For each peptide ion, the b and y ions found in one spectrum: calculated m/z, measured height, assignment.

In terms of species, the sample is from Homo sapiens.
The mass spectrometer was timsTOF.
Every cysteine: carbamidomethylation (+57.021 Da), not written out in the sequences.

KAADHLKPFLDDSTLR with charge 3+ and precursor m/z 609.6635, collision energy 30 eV
(561.33 m/z, 999) b10^2
(476.28 m/z, 955) y4
(706.34 m/z, 788) y6
(523.26 m/z, 655) b5
(1063.54 m/z, 638) y9
(389.25 m/z, 599) y3
(386.20 m/z, 588) b4
(483.75 m/z, 588) y8^2
(814.43 m/z, 560) y14^2
(819.42 m/z, 544) y7
(778.91 m/z, 539) y13^2
(618.84 m/z, 516) b11^2
(721.39 m/z, 439) y12^2
(764.44 m/z, 416) b7
(532.27 m/z, 411) y9^2
(636.35 m/z, 411) b6
(591.31 m/z, 377) y5
(849.94 m/z, 361) y15^2
(504.78 m/z, 350) b9^2
(826.94 m/z, 344) b15^2
(1191.64 m/z, 322) y10
(596.32 m/z, 305) y10^2
(966.49 m/z, 272) y8
(382.72 m/z, 89) b7^2

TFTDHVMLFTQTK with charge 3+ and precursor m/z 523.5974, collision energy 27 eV
(477.27 m/z, 999) y4
(624.34 m/z, 822) y5
(734.37 m/z, 674) y12^2
(660.83 m/z, 572) y11^2
(552.80 m/z, 558) y9^2
(465.20 m/z, 474) b4
(602.26 m/z, 469) b5
(249.12 m/z, 437) b2
(473.23 m/z, 428) b8^2
(868.46 m/z, 409) y7
(737.42 m/z, 395) y6
(350.17 m/z, 358) b3
(248.16 m/z, 339) y2
(701.33 m/z, 325) b6
(967.53 m/z, 316) y8
(610.31 m/z, 297) y10^2
(945.45 m/z, 251) b8
(1092.52 m/z, 200) b9
(832.37 m/z, 190) b7

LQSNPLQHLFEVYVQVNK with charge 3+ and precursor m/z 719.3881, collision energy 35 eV
(360.22 m/z, 999) y3
(425.25 m/z, 847) y7^2
(849.48 m/z, 633) y7
(857.47 m/z, 624) y14^2
(329.18 m/z, 589) b3
(540.28 m/z, 518) b5
(958.01 m/z, 518) y16^2
(688.37 m/z, 446) y11^2
(654.34 m/z, 89) b11^2

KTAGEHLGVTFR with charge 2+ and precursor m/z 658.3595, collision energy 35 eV
(301.19 m/z, 999) b3
(1086.57 m/z, 731) y10
(230.15 m/z, 694) b2
(487.25 m/z, 666) b5
(692.41 m/z, 647) y6
(737.39 m/z, 564) b7
(1187.62 m/z, 416) y11
(829.47 m/z, 370) y7
(579.32 m/z, 250) y5
(1015.53 m/z, 83) y9

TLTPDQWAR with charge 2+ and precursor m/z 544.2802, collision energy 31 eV
(772.37 m/z, 999) y6
(873.42 m/z, 369) y7
(675.32 m/z, 300) y5
(560.29 m/z, 268) y4
(432.24 m/z, 94) y3
(316.19 m/z, 93) b3
(986.51 m/z, 73) y8
(215.14 m/z, 56) b2
(246.16 m/z, 55) y2
(413.24 m/z, 39) b4
(913.44 m/z, 31) b8

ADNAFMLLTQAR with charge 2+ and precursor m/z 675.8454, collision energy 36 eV
(832.47 m/z, 999) y7
(701.43 m/z, 784) y6
(301.11 m/z, 764) b3
(475.26 m/z, 691) y4
(519.22 m/z, 543) b5
(372.15 m/z, 476) b4
(650.26 m/z, 436) b6
(979.54 m/z, 396) y8
(374.21 m/z, 389) y3
(1050.58 m/z, 342) y9
(1164.62 m/z, 335) y10
(588.35 m/z, 201) y5